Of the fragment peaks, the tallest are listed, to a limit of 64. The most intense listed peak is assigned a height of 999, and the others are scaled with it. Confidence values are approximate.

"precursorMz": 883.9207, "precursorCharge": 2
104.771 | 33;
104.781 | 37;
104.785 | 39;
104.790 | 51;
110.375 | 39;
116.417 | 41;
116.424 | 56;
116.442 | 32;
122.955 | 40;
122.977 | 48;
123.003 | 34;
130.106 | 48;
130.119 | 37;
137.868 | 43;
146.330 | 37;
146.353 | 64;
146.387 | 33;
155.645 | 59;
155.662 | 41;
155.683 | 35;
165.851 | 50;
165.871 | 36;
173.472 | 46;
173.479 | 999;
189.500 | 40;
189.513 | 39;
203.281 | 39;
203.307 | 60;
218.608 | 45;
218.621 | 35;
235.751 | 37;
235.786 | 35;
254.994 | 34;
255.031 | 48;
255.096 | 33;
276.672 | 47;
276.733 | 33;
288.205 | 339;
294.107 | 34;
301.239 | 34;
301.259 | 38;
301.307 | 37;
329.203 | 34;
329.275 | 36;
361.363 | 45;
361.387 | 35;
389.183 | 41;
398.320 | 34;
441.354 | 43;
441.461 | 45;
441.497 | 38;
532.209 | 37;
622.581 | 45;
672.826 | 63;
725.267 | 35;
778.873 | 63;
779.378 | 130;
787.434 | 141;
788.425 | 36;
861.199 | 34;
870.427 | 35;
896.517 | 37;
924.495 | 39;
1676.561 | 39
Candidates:
* (pyro)-QVPDGFDTHGDIVDLR	90%
Modified residues: cyclisation to pyroglutamate on the N-terminus
Elemental formula: C77H115N21O27
Precursor error: -0.2 ppm
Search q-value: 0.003
Species: Nitratidesulfovibrio vulgaris
Residues whose order the peaks leave open: Q1-V2, P3-D4, G5-T8, G10-D14, L15-R16
Peak identities: y(2)+ = 288.21 | y(7)+ = 787.43 | y(14)++ = 778.87 | y(12)++ = 672.83 | y(8)+ = 924.50

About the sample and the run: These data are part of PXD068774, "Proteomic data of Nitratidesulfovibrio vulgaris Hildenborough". Taxonomy: Nitratidesulfovibrio vulgaris str. Hildenborough. Sample conditions: strain: Hildenborough DSM 644; material: whole cell pellet; treatment: no sulfamethoxazole; dose: 0 µM; medium: hydrogen, acetate, sulfate; time: day 31, late stationary phase; extract: tryptic digest of crude extract. Proteins were proteolysed with trypsin. Spectra were acquired by HCD fragmentation; the instrument was Orbitrap Fusion.